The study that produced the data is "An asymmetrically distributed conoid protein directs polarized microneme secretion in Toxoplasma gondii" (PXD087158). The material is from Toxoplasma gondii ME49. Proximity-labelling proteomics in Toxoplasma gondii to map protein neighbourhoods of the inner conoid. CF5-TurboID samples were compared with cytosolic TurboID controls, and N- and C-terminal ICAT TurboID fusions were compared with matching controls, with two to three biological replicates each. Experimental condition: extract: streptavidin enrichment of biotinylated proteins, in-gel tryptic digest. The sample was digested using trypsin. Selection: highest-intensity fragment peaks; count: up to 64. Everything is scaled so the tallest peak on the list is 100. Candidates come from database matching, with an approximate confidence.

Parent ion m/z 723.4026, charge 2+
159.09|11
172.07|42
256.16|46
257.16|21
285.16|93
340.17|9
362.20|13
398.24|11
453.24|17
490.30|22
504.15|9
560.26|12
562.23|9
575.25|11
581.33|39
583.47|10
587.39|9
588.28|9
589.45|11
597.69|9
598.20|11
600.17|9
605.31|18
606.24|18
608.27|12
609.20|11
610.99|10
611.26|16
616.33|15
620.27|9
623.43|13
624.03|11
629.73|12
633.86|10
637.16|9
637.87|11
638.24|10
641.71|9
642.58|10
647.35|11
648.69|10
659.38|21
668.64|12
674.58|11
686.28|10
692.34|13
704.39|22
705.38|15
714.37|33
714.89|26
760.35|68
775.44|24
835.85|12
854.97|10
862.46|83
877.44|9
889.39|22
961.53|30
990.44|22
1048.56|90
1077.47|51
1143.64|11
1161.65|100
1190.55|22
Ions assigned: 362.20 is y4, 490.30 is y5, 704.39 is y7, 775.44 is y8, 862.46 is y9, 961.53 is y10, 1048.56 is y11, 1161.65 is y12, 581.33 is y12^2, 637.87 is y13^2, 172.07 is b2, 285.16 is b3, 398.24 is b4, 1143.64 is y12-18, 257.16 is a3, 714.89 is precursor-17^2
Peptide matches:
1) NGILSVSAVDKGTGK (confidence 0.99)
Formula: C61H108N18O22
Theoretical neutral mass: 1444.7886 Da
Error: +1.4 ppm
Matched intensity: 46%
Backbone bonds with an ion: 9 of 14
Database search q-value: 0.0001
Taxon: Toxoplasma gondii
Measured neutral mass: 1444.791 Da
Probable co-eluting peptide: AAILSTEPEEETR/2 at m/z 723.36, with 256.16 is b3, 760.35 is y6, 889.39 is y7, 990.44 is y8, 1077.47 is y9, 1190.55 is y10